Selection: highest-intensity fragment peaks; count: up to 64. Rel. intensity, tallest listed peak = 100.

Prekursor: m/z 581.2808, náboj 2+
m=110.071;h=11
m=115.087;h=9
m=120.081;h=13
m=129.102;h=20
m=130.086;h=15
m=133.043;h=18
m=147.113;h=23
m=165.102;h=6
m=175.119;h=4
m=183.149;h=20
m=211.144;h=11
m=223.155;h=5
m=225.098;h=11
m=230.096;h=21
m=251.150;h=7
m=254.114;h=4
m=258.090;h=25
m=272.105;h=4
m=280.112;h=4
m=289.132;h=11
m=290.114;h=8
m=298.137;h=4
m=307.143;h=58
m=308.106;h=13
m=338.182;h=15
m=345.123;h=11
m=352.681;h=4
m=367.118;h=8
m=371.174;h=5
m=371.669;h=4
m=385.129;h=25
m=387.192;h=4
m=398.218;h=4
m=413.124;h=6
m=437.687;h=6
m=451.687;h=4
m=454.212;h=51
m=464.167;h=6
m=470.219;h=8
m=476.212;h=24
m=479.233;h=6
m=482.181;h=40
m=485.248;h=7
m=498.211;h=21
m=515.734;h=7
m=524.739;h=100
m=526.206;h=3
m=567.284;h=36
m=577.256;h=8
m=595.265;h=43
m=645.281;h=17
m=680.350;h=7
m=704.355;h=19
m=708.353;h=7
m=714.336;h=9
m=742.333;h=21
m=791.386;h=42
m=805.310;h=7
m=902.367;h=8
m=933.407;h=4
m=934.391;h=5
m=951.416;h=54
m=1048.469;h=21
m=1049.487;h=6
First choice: LPC(+57.02)SHIFC(+57.02)K (confident, 99%)
Mods: carbamidomethylation on C3 and carbamidomethylation on C8 | Calculated mass: 1160.5471 Da | Intensity explained: 85% | Backbone bonds with an ion: 8 of 8
Interpreted peaks: 147.11 -> y1; 307.14 -> y2; 454.21 -> y3; 704.36 -> y5; 352.68 -> y5++; 791.39 -> y6; 951.42 -> y7; 476.21 -> y7++; 1048.47 -> y8; 524.74 -> y8++; 211.14 -> b2; 371.17 -> b3; 595.27 -> b5; 298.14 -> b5++; 708.35 -> b6; 129.10 -> y1-H2O; 130.09 -> y1-NH3; 290.11 -> y2-NH3; 387.19 -> y6-H2O++; 933.41 -> y7-H2O; 934.39 -> y7-NH3; 515.73 -> y8-H2O++; 577.26 -> b5-H2O; 289.13 -> b5-H2O++; 183.15 -> a2; 680.35 -> a6; 223.16 -> internal HI-CO; 225.10 -> internal SH; 230.10 -> internal PC(+57.02)-CO; 251.15 -> internal HI; 258.09 -> internal PC(+57.02); 280.11 -> internal FC(+57.02)-CO; 308.11 -> internal FC(+57.02); 338.18 -> internal SHI; 345.12 -> internal PC(+57.02)S; 367.12 -> internal C(+57.02)SH-H2O; 385.13 -> internal C(+57.02)SH; 398.22 -> internal HIF; 482.18 -> internal PC(+57.02)SH; 485.25 -> internal SHIF; 498.21 -> internal C(+57.02)SHI; 742.33 -> internal PC(+57.02)SHIF; 110.07 -> immonium H; 120.08 -> immonium F; 133.04 -> immonium C(cam)

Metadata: Sample details: run type: standard. The experiment used HCD for fragmentation. No biological sample was used; the peptides were synthesised.